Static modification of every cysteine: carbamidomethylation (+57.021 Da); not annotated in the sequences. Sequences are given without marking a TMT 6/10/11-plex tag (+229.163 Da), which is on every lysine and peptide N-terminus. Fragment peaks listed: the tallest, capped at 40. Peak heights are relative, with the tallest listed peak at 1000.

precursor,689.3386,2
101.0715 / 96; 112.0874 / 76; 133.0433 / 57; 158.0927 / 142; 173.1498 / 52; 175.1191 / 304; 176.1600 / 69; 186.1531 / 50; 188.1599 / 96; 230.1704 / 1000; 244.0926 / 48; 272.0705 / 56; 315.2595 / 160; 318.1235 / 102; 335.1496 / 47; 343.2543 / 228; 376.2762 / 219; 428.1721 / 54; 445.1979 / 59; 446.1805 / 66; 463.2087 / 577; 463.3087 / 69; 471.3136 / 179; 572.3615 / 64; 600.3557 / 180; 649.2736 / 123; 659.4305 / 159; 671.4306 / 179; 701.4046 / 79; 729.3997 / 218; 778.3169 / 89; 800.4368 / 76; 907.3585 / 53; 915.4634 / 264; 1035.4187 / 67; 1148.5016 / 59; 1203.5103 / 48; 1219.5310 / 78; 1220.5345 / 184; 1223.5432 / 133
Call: LQEEADQCR
Probability: 99%
PTMs: only the fixed ones
Elemental formula: C52[13C]4H93N16[15N]O21S
Monoisotopic mass: 1376.6557 Da
Intensity explained: 74%
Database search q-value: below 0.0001
From protein: FYVE and coiled-coil domain-containing protein 1 (Fyco1, Q8VDC1)
Measured neutral mass: 1376.663 Da
Order not fixed by the main ion series: none
Peak labels: 175.1191 y1, 335.1496 y2, 463.2087 y3, 649.2736 y5, 778.3169 y6, 907.3585 y7, 1035.4187 y8, 343.2543 b1, 471.3136 b2, 600.3557 b3, 729.3997 b4, 800.4368 b5, 915.4634 b6, 158.0927 y1-NH3, 318.1235 y2-NH3, 445.1979 y3-H2O, 446.1805 y3-NH3, 315.2595 a1, 572.3615 a3, 701.4046 a4, 244.0926 int(DQ), 101.0715 imm(Q), 112.0874 imm(R-NH3), 133.0433 imm(C(cam)), 230.1704 cleaved tag

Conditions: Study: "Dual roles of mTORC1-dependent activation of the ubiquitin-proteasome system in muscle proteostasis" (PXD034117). The sample is from Mus musculus. Sample conditions: material: skeletal muscle. Enzymatic digestion was performed using trypsin. The instrument in this experiment was Q Exactive HF.